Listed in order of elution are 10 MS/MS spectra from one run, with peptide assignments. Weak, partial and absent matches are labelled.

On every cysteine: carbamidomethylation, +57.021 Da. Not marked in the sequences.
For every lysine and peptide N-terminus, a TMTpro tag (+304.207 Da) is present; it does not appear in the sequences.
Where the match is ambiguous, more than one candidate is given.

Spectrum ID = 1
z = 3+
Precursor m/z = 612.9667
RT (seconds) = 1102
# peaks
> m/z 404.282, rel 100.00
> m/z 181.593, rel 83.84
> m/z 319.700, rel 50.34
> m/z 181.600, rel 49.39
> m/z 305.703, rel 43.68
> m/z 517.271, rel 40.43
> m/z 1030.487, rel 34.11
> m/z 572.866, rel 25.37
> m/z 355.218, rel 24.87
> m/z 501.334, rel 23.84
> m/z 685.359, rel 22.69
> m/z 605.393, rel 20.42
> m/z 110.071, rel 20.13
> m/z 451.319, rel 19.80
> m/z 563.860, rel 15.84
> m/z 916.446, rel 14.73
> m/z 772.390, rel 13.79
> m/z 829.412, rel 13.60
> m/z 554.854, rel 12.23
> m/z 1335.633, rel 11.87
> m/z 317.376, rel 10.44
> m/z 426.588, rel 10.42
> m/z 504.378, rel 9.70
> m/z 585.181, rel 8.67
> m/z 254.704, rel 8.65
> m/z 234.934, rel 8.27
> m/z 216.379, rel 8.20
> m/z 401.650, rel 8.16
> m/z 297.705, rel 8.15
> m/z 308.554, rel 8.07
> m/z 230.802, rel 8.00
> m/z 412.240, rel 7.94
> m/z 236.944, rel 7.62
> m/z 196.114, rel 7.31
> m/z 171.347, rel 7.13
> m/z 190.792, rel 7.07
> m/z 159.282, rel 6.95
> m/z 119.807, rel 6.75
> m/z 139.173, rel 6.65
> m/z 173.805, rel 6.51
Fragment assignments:
404.282 b1
319.700 b3²⁺
517.271 y5
1030.487 y11-H3PO4
355.218 b4²⁺
501.334 b2
685.359 y7-H3PO4
110.071 imm. H
916.446 y10-H3PO4
772.390 y8-H3PO4
829.412 y9-H3PO4
1335.633 y14-H3PO4
412.240 b5²⁺
Shortlist:
#1 VPHANSGSVS[Phospho]PSASR [98%]
Modifications: phosphorylation on S10
Formula: C67[13C]7H123N22[15N]2O28P
Backbone bonds with an ion: 6 of 14
Source protein: PDZ domain-containing protein 2 (Pdzd2, E9Q1M1)
Residues: 1976-1990
Taxon: Mus musculus
Measured neutral mass: 1835.878 Da

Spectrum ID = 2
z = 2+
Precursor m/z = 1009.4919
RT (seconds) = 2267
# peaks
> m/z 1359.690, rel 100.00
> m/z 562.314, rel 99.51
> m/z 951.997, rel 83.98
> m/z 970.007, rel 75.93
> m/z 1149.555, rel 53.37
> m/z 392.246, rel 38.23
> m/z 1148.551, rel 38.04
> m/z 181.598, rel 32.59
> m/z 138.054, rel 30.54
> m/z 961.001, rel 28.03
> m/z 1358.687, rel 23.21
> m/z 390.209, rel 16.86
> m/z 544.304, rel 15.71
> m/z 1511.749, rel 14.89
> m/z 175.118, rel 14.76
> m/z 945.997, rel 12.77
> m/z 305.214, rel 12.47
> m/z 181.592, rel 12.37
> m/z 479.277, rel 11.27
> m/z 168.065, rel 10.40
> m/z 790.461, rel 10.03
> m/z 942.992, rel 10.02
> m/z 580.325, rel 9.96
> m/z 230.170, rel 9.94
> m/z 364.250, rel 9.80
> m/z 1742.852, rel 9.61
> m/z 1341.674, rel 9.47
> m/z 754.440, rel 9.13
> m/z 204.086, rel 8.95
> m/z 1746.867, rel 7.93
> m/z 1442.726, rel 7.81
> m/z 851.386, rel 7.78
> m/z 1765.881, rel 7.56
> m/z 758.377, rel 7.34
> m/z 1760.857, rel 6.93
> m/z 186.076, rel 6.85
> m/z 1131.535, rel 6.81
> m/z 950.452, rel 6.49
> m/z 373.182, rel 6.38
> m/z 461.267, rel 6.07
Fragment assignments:
562.314 b3-H3PO4
1149.555 y11 13C
392.246 b1
1148.551 y11
1358.687 y13
390.209 y3
175.118 y1
305.214 intact tag
479.277 b2
364.250 a1
851.386 y8
1131.535 y11-NH3
950.452 y9
373.182 y3-NH3
461.267 b2-H2O
Shortlist:
#1 SST[Phospho]PLPTVSSSAENTR [98%]
Modifications: phosphorylation on T3
Formula: C74[13C]7H138N21[15N]2O34P
Backbone bonds with an ion: 8 of 15
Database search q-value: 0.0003
Source protein: Lamina-associated polypeptide 2, isoforms alpha/zeta (Tmpo, Q61033)
Residues: 157-172
Taxon: Mus musculus
Measured neutral mass: 2016.969 Da

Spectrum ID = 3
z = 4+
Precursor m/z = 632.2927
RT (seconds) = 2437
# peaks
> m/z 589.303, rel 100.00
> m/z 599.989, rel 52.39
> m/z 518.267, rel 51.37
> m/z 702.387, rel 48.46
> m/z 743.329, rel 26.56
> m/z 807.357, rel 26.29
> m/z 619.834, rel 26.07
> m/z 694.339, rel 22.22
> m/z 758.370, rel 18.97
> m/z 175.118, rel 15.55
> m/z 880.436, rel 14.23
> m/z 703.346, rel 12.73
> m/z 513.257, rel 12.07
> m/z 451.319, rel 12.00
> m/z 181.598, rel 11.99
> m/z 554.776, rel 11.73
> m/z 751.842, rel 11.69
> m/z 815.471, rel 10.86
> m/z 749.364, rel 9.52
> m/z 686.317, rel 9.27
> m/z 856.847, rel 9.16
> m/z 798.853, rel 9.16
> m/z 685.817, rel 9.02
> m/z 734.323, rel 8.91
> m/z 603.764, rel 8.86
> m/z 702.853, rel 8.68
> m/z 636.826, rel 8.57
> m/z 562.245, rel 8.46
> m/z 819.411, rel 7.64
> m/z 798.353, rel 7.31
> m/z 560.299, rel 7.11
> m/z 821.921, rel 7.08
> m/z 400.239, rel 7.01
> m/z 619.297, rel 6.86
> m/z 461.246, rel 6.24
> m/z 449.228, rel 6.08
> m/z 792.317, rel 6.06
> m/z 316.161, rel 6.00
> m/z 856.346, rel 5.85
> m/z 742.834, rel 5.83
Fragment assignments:
589.303 y6
518.267 y5
702.387 y7
743.329 b10-H3PO4²⁺
807.357 b11-H3PO4²⁺
175.118 y1
513.257 b6-H3PO4²⁺
815.471 y8
686.317 b9-H3PO4²⁺ 13C
856.847 b11²⁺ 13C
685.817 b9-H3PO4²⁺
603.764 b7-H2O²⁺
562.245 b6²⁺
461.246 y4
449.228 b5-H3PO4²⁺
792.317 b10²⁺
316.161 y3-NH3
856.346 b11²⁺
Shortlist:
#1 S[Phospho]RTS[Phospho]VQTEDDQLIAGQSAR [45%]
#2 SRT[Phospho]S[Phospho]VQTEDDQLIAGQSAR [30%]
#3 S[Phospho]RT[Phospho]SVQTEDDQLIAGQSAR [20%]
The fragments leave the site open.
Measured neutral mass: 2525.142 Da

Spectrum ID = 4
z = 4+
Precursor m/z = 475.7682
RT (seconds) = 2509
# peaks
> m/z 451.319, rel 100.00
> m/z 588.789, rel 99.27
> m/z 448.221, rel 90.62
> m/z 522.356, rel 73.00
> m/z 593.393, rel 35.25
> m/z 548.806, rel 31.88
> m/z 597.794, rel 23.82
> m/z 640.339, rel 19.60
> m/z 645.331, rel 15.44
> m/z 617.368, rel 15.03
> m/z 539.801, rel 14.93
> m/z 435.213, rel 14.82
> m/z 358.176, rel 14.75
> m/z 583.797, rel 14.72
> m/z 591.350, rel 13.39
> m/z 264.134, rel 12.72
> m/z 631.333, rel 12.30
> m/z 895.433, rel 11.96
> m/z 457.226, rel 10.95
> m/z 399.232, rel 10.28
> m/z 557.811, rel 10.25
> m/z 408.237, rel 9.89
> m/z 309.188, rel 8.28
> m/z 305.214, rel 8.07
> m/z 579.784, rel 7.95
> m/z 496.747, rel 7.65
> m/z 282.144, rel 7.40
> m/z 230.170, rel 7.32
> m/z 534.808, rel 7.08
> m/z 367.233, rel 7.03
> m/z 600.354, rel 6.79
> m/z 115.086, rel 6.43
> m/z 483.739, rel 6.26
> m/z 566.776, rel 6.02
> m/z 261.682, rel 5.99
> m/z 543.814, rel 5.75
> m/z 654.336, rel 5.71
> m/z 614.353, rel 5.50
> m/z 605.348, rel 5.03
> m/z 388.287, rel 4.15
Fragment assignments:
451.319 y1
588.789 b8-H2O²⁺
448.221 b5-H2O²⁺
522.356 y2
593.393 y3
548.806 b8-H3PO4²⁺
597.794 b8²⁺
645.331 b9-H2O²⁺
617.368 b3-H3PO4
358.176 b3²⁺
264.134 internal-PPS-H2O
895.433 b5-H2O
457.226 b5²⁺
408.237 b5-H3PO4²⁺
309.188 b3-H3PO4²⁺
305.214 intact tag
496.747 b6-H2O²⁺
282.144 internal-PPS
261.682 y2²⁺
654.336 b9²⁺
605.348 b9-H3PO4²⁺
Shortlist:
#1 SRS[Phospho]PTPPSIAAK [70%]
#2 S[Phospho]RSPTPPSIAAK [30%]
The fragments leave the site open.
Source protein: Titin (Ttn, A2ASS6)
Residues: 262-273
Taxon: Mus musculus
Measured neutral mass: 1899.044 Da

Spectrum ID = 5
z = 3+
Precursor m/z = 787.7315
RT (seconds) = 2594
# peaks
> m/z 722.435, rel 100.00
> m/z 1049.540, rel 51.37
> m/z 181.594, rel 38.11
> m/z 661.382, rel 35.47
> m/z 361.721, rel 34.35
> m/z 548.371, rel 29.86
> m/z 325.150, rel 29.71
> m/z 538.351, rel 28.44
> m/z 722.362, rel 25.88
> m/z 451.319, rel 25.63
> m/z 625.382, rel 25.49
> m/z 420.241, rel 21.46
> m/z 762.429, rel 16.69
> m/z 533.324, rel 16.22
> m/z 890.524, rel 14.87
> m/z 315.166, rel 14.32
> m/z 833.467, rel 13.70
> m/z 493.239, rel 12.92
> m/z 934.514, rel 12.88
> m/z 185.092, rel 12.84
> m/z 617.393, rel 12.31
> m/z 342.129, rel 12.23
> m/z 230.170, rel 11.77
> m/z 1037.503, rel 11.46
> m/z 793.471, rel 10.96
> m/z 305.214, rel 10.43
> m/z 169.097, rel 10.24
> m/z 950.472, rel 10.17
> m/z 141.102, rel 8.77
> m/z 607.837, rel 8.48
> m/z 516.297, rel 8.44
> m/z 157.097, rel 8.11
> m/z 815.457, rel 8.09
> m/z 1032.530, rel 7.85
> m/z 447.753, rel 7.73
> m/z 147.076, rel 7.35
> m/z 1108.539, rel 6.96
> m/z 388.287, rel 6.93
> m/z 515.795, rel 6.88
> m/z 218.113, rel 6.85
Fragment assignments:
722.435 y4
1049.540 b7
661.382 b3
361.721 y4²⁺
538.351 y2
451.319 y1
625.382 y3
420.241 b1
762.429 b4
533.324 b2
890.524 y6
833.467 b5
934.514 b6
185.092 internal-PS
793.471 y5
305.214 intact tag
169.097 internal-PA
141.102 internal-PA-CO
607.837 y10-H3PO4²⁺
516.297 y8-H3PO4²⁺ 13C
157.097 internal-PS-CO
815.457 b5-H2O
515.795 y8-H3PO4²⁺
Shortlist:
#1 DLQTATDPSGT[Phospho]PAPSSK [90%]
#2 DLQTATDPS[Phospho]GTPAPSSK [10%]
The fragments leave the site open.
Modifications: phosphorylation on T11
Formula: C85[13C]14H164N21[15N]4O38P
Backbone bonds with an ion: 13 of 16
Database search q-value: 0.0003
Source protein: Perilipin-4 (Plin4, O88492)
Residues: 47-63
Taxon: Mus musculus
Measured neutral mass: 2360.173 Da

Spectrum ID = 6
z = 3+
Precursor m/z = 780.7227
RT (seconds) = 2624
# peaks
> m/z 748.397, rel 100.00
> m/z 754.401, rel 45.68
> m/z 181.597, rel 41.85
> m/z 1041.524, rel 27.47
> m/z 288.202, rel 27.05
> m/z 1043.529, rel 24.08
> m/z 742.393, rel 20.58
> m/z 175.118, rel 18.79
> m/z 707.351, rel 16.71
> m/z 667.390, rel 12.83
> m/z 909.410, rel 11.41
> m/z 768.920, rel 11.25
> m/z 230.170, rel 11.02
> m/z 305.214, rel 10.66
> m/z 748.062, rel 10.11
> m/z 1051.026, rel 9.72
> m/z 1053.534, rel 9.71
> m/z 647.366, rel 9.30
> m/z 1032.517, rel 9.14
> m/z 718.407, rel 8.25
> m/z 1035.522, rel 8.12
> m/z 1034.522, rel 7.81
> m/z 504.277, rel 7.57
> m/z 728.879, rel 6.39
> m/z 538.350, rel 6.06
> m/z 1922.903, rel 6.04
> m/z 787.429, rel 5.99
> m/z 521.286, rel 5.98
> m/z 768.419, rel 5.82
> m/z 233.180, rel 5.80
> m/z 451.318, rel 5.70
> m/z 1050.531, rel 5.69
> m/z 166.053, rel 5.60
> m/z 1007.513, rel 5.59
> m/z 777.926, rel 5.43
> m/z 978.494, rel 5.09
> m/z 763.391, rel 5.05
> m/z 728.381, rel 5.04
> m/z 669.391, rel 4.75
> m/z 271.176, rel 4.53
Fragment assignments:
288.202 y2
175.118 y1
707.351 b4
667.390 y9-H3PO4²⁺
909.410 b6
305.214 intact tag
748.062 prec-H3PO4³⁺
718.407 y6
504.277 y4
728.879 b8²⁺ 13C
787.429 y7-H3PO4
521.286 b2
768.419 y11-H3PO4²⁺
728.381 b8²⁺
271.176 y2-NH3
Shortlist:
#1 SEADSDKNS[Phospho]TISELR [95%]
Modifications: phosphorylation on S9
Formula: C81[13C]14H161N22[15N]4O39P
Backbone bonds with an ion: 8 of 14
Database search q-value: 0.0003
Source protein: Desmoplakin (Dsp, E9Q557)
Residues: 1751-1765
Taxon: Mus musculus
Measured neutral mass: 2339.146 Da

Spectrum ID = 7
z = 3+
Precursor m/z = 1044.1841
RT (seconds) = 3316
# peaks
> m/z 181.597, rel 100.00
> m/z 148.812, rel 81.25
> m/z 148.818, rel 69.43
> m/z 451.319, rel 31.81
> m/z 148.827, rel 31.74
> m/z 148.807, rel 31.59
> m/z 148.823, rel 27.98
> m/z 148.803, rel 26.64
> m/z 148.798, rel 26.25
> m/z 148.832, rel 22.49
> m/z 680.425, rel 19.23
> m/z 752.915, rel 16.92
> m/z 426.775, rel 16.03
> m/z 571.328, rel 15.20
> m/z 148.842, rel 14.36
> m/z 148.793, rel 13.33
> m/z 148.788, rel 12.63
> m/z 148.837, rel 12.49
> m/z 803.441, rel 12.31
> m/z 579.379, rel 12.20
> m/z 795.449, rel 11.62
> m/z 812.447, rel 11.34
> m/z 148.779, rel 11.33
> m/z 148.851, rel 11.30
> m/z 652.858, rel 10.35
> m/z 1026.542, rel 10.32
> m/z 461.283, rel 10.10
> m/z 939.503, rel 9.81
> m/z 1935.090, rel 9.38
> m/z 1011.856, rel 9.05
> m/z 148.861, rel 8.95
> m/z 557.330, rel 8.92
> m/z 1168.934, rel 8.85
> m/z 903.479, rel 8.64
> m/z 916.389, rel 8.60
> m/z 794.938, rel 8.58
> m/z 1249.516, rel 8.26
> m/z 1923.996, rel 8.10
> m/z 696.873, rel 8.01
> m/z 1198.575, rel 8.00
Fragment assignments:
451.319 y1
680.425 y3
752.915 b8-H3PO4²⁺
426.775 b2²⁺
571.328 b5-H3PO4²⁺
803.441 b9-H3PO4²⁺
579.379 y2
795.449 y4
652.858 b6-H3PO4²⁺
1026.542 y7
461.283 b3-H3PO4²⁺
939.503 y6
903.479 b11-H3PO4²⁺
Shortlist:
#1 KDS[Phospho]GYYSLTAENSSGSDTQK [99%]
Modifications: phosphorylation on S3
Formula: C112[13C]21H212N27[15N]6O50P
Backbone bonds with an ion: 7 of 19
Source protein: Titin (Ttn, A2ASS6)
Residues: 20753-20772
Taxon: Mus musculus
Measured neutral mass: 3129.530 Da

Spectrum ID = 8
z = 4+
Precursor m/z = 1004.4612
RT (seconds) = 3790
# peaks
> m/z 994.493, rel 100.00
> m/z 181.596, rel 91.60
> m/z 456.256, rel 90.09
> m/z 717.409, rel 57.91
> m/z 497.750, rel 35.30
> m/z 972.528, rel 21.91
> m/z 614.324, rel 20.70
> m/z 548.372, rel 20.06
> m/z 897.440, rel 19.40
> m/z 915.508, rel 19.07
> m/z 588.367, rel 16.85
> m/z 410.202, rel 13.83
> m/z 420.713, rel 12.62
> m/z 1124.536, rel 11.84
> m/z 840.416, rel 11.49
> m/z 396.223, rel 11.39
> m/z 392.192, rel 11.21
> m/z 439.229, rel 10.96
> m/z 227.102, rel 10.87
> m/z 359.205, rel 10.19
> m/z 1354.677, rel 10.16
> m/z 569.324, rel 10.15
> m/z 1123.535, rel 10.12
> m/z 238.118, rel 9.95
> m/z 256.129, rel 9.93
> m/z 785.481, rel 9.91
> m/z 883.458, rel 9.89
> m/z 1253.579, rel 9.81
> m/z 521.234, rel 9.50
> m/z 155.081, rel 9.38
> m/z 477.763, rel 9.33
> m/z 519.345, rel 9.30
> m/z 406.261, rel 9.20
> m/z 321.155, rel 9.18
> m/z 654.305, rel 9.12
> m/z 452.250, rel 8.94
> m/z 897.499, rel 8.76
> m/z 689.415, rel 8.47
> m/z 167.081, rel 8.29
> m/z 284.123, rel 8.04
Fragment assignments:
994.493 y10
456.256 y4
717.409 b4-H3PO4
497.750 y10²⁺
972.528 b7-H3PO4
614.324 y6
897.440 y9
915.508 b6-H3PO4
588.367 b3-H3PO4
410.202 internal-PGPSA
420.713 y8²⁺
1124.536 y11 13C
840.416 y8
439.229 y4-NH3
227.102 internal-EP
359.205 y3
1123.535 y11
238.118 internal-PTG-H2O
256.129 internal-PTG
155.081 internal-GP
519.345 b2
406.261 b1
452.250 internal-PTGPV
284.123 internal-EPG
Shortlist:
#1 TLS[Phospho]EPTGPSESPGPSAPTGPVSDTEEEPGPEGTPPSR [85%]
Modifications: phosphorylation on S3
Formula: C160[13C]7H262N41[15N]2O69P
Backbone bonds with an ion: 9 of 36
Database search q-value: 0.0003
Source protein: Caskin-2 (Caskin2, Q8VHK1)
Residues: 902-938
Taxon: Mus musculus
Measured neutral mass: 4013.816 Da

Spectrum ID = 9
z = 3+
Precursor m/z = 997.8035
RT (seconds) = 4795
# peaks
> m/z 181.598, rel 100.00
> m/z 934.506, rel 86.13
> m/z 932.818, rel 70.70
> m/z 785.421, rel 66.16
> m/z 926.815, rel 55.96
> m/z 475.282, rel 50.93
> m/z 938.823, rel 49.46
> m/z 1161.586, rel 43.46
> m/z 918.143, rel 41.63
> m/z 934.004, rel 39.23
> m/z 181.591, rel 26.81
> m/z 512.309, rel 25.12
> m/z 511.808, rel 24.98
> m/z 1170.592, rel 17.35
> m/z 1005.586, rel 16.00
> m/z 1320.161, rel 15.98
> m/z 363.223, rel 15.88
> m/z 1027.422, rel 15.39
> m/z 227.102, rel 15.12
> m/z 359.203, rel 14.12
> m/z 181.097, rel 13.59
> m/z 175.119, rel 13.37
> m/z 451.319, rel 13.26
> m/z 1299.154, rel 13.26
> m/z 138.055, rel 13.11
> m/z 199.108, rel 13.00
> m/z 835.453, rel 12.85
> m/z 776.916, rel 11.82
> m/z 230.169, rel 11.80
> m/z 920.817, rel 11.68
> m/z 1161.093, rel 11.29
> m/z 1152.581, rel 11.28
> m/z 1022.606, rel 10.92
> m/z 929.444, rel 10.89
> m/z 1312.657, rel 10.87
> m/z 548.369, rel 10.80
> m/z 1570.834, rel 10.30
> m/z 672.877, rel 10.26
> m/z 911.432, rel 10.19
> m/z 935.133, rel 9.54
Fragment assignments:
934.506 y17²⁺ 13C
785.421 y14²⁺
475.282 b2-H3PO4
934.004 y17²⁺
512.309 y9²⁺ 13C
511.808 y9²⁺
1005.586 y9-NH3
363.223 y6²⁺
1027.422 b6-H3PO4
359.203 y3
175.119 y1
1161.093 y21-H3PO4²⁺
1022.606 y9
Shortlist:
#1 TS[Phospho]PCQS[Phospho]PTVPEYSAPSLPIRPSR [80%]
#2 T[Phospho]SPCQS[Phospho]PTVPEYSAPSLPIRPSR [10%]
The fragments leave the site open.
Source protein: Synaptojanin-1 (Synj1, Q8CHC4)
Residues: 1048-1070
Taxon: Mus musculus
Measured neutral mass: 2990.389 Da

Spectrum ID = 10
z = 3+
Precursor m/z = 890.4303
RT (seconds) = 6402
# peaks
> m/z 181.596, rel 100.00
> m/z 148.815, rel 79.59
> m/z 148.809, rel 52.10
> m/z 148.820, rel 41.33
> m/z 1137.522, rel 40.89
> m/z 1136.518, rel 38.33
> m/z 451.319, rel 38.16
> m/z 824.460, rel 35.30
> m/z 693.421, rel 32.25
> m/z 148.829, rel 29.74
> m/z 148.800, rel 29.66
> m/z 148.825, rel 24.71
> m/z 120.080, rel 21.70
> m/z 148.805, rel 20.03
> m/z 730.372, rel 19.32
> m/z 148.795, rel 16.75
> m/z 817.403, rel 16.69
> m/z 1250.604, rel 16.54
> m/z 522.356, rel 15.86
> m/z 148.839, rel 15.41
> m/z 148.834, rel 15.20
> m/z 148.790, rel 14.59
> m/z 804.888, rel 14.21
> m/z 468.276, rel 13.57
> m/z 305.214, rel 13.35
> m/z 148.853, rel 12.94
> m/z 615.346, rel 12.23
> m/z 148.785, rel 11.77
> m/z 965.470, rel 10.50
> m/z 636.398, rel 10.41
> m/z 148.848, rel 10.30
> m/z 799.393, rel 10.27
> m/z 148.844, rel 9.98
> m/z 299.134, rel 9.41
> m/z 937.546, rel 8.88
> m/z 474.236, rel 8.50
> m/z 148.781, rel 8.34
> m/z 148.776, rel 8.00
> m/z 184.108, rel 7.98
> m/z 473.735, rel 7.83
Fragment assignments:
1137.522 b7 13C
1136.518 b7
451.319 y1
824.460 y5
693.421 y4
120.080 imm. F
730.372 b3
817.403 b4
522.356 y2
468.276 b1
305.214 intact tag
615.346 b2
636.398 y3
799.393 b4-H2O
937.546 y6
Shortlist:
#1 YFDSFGDLS[Phospho]SASAIMGNAK [35%]
#2 YFDSFGDLSS[Phospho]ASAIMGNAK [30%]
#3 YFDSFGDLSSAS[Phospho]AIMGNAK [30%]
The fragments leave the site open.
Measured neutral mass: 2668.269 Da

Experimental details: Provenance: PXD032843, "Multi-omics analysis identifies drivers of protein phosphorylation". The sample is from Mus musculus. Proteins were cut into peptides with trypsin. The experiment used HCD for fragmentation.